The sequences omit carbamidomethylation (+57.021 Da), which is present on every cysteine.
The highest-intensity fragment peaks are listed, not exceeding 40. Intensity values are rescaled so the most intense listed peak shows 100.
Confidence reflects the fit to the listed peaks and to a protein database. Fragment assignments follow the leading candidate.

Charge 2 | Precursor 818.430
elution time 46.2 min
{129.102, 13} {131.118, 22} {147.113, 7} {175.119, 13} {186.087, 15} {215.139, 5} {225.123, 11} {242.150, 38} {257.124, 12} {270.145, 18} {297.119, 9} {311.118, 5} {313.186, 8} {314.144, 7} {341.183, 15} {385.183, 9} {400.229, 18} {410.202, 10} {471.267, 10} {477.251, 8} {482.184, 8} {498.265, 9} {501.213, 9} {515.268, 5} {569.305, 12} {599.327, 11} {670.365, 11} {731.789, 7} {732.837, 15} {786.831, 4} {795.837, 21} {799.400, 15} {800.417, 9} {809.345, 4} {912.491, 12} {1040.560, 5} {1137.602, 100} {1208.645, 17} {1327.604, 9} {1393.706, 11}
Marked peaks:
y1 +R	175.119
y4 +PAG	400.229
y5 +A	471.267
y7 +GA	599.327
y8 +A	670.365
y9 +E	799.400
y10 +L	912.491
y12 +GA	1040.560
y13 +P	1137.602
y13(2+)	569.305
y14 +A	1208.645
y16 +GQ	1393.706
b2 +LQ	242.150
b5 +GQA	498.265
b2-NH3	225.123
b4-NH3	410.202
int(QG)	186.087
int(GQA)	257.124
int(QGQ)	314.144
int(QGQA)	385.183
Matches:
1. LQGQAPGALEAGAAPAGR isolated at M+1: 90%
Modifications: none
Chemical formula: C69H115N23O23
Monoisotopic mass: 1633.8536 Da
Bonds covered: 11 of 17
Source protein: Zinc finger CCCH-type with G patch domain-containing protein (ZGPAT, Q8N5A5)
Species: Homo sapiens
Observed mass: 1634.845 Da (M+1 peak)
Residues whose order the peaks leave open: L1-Q2, G3-Q4, G7-A8, G12-A13, P15-G17

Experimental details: The sample originates from Homo sapiens. The sample: material: erythroid cells differentiated from umbilical cord blood; fraction: SCX fraction 2; method: label-free, Q Exactive. Proteolysis was carried out with trypsin. Tandem mass spectra were obtained by HCD.